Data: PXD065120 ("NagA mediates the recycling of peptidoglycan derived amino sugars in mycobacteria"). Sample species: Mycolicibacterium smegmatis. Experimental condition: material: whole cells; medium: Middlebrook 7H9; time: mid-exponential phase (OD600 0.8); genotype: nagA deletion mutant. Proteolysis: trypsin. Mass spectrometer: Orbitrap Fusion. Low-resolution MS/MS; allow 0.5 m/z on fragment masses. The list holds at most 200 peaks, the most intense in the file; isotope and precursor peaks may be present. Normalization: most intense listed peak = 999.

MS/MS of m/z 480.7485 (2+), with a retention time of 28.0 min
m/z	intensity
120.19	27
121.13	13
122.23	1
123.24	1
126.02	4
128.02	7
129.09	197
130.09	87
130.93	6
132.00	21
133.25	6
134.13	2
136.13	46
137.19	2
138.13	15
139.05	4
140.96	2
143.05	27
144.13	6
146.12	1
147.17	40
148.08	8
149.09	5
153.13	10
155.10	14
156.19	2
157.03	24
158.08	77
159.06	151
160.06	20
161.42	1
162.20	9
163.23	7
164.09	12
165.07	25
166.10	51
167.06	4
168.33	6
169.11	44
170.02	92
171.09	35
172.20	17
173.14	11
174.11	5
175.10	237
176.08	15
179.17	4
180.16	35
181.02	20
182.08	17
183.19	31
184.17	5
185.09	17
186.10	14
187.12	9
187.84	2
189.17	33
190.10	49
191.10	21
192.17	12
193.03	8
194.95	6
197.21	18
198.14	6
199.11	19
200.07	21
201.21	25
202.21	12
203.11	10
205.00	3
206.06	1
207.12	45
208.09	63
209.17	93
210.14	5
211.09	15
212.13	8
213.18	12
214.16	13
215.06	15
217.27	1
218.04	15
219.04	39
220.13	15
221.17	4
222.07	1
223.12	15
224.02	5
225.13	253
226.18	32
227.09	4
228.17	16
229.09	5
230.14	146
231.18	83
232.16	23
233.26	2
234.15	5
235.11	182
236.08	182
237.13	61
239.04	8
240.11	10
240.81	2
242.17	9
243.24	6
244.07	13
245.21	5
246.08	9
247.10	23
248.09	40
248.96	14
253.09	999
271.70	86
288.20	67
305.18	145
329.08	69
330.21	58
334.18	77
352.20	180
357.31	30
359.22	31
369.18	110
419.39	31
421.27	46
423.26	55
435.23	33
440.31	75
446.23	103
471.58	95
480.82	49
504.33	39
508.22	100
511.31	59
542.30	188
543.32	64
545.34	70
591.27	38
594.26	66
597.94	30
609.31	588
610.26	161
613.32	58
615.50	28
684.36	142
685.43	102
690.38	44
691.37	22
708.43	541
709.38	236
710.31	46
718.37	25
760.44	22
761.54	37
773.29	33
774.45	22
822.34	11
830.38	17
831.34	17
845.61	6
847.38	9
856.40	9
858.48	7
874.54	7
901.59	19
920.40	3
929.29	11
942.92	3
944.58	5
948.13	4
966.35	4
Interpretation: DHVTSVFR
ID confidence: 99%
Competing matches: none
Mass error: -0.0 ppm | Matched intensity: 50% | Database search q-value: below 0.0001 | Organism: Mycolicibacterium smegmatis | Measured neutral mass: 959.482 Da | Stretches of unproven order: D1-H2, V6-F7
Labelled peaks:
y1	175.10
y3	421.27
y4	508.22
y5	609.31
y6	708.43
b2	253.09
b3	352.20
y1-NH3	158.08
y5-H2O	591.27
y6-H2O	690.38
b2-H2O	235.11
b2-NH3	236.08
b3-H2O	334.18
b4-H2O	435.23
a2	225.13
y2-NH3 or y5^2	305.18
prec-H2O^2	471.58
imm. F	120.19
y5 isotope	610.26
y6 isotope	709.38